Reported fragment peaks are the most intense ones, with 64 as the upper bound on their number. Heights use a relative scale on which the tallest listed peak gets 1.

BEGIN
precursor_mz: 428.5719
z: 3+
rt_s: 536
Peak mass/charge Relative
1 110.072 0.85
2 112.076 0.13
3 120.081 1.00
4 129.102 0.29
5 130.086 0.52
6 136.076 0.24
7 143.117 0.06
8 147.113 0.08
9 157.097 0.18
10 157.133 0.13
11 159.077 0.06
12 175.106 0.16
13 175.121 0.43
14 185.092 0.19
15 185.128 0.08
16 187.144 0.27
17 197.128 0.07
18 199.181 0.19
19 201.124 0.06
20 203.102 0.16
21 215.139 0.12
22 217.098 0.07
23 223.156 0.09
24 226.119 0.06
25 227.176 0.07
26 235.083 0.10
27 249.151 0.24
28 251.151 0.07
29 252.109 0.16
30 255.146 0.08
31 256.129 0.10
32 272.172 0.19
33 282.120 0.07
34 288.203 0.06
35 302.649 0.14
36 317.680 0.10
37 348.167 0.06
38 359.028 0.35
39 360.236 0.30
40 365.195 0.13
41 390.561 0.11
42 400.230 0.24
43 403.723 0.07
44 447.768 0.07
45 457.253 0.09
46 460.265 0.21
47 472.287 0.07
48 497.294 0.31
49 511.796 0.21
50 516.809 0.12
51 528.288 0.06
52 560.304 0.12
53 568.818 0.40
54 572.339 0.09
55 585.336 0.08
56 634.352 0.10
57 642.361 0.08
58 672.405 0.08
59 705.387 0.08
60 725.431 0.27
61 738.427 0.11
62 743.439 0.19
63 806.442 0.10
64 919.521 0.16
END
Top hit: FNQRPQLPQR
Conf.: good
PTMs: none
Molecular formula: C56H90N20O15
Calculated mass: 1282.6895 Da
Precursor error: +3.4 ppm
Backbone bonds with an ion: 6 of 9
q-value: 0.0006
Source protein: Eukaryotic translation initiation factor 3 subunit D (LOC100829584, I1HGC4)
Location: 110-119
Species: Brachypodium distachyon
Order not shown by the fragments: P5-L7, P8-Q9
Fragment annotation:
  120.081 immonium F
  175.121 y1
  400.230 y3
  447.768 y7^2+
  511.796 y8^2+
  560.304 y9-NH3^2+
  568.818 y9^2+
  738.427 y6

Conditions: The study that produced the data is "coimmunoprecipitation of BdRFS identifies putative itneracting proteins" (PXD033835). Sample: Brachypodium distachyon. Sample conditions: material: leaf; health: healthy; extract: co-immunoprecipitation eluate, in-gel trypsin digest. The enzyme used for digestion was trypsin. Acquisition details: instrument Q Exactive HF, fragmentation HCD.